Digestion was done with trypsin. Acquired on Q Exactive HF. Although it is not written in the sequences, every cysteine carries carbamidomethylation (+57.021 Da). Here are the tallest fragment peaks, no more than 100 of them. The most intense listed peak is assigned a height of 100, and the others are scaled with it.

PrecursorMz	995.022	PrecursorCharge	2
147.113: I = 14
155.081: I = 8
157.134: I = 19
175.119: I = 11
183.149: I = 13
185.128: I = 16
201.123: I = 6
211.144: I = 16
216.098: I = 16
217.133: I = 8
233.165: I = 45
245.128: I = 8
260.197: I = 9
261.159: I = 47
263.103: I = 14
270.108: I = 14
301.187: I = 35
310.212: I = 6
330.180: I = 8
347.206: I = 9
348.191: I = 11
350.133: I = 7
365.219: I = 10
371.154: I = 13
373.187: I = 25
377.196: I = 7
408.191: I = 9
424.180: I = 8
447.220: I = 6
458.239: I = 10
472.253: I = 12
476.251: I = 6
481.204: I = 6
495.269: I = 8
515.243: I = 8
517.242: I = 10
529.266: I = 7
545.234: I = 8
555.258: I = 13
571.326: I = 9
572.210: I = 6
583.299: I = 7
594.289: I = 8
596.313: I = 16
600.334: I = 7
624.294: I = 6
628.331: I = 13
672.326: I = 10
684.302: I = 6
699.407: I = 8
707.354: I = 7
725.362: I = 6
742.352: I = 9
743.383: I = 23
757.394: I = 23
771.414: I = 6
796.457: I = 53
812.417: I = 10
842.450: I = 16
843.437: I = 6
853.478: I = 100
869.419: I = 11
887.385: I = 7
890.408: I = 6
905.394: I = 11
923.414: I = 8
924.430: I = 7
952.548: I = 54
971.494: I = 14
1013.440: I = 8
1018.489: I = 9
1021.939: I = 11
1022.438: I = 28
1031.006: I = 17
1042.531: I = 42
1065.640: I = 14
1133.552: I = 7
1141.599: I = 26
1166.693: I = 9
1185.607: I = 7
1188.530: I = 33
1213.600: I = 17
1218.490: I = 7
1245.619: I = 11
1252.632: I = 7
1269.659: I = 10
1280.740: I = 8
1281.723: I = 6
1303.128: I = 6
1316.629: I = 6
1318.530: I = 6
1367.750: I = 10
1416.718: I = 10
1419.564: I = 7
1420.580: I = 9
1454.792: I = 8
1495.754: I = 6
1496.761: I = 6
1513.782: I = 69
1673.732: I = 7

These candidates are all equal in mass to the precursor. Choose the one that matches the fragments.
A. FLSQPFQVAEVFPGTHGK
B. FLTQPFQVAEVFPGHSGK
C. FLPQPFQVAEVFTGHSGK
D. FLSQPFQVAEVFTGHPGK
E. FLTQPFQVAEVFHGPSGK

FLSQPFQVAEVFTGHPGK, labeled D.

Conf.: 90%
Fragment assignments: 1513.782 is y14; 261.159 is b2; 233.165 is a2; 1042.531 is y10; 301.187 is y3; 1141.599 is y11; 373.187 is QPF internal; 757.394 is y14^2+; 743.383 is y7; 596.313 is y6; 842.450 is y8; 971.494 is y9; 147.113 is y1; 472.253 is PFQV internal; 348.191 is b3; 1269.659 is y12; 1416.718 is y13; 812.417 is y15-H2O^2+; 458.239 is b4-H2O; 495.269 is y5; 330.180 is b3-H2O; 1252.632 is y12-NH3; 1496.761 is y14-NH3; 476.251 is b4; 447.220 is AEVF internal